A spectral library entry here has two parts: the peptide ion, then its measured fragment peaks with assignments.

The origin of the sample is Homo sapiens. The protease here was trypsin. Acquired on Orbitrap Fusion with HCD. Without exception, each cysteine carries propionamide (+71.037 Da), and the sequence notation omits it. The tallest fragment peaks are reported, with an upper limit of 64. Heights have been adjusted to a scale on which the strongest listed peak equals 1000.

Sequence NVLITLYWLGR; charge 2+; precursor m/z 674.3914
95.384 (28)
101.072 (97)
102.055 (45)
104.053 (55)
120.081 (87)
127.087 (107)
129.103 (204)
130.087 (36)
136.076 (89) "immonium Y"
141.102 (140)
143.120 (26)
147.113 (79)
152.107 (28)
157.134 (52)
158.093 (42) "y1-NH3"
159.093 (68) "immonium W"
169.097 (141)
173.093 (41)
175.119 (142) "y1"
185.128 (52)
186.124 (1000) "a2"
187.145 (42) "int. IT-CO"
197.129 (76) "int. IT-H2O"
199.181 (118) "int. LI-CO"
200.103 (57)
200.142 (44)
201.088 (41)
201.125 (42)
214.119 (735) "b2"
215.141 (51) "int. IT"
225.124 (36)
225.545 (31)
227.175 (65) "int. LI"
228.135 (32)
232.141 (61) "y2"
244.095 (63)
268.165 (56)
272.176 (39)
282.215 (32)
285.086 (37)
310.178 (35) "b3-NH3"
310.213 (50)
327.204 (366) "b3"
328.202 (52) "y3-NH3"
329.226 (38)
350.148 (44) "int. YW"
443.016 (58)
443.079 (41)
447.446 (32)
463.232 (33) "int. LYW"
519.295 (100)
531.304 (89) "y4"
694.367 (181) "y5"
807.450 (95) "y6"
829.442 (46)
908.501 (364) "y7"
1021.585 (281) "y8"
1134.673 (294) "y9"
Probability: 90%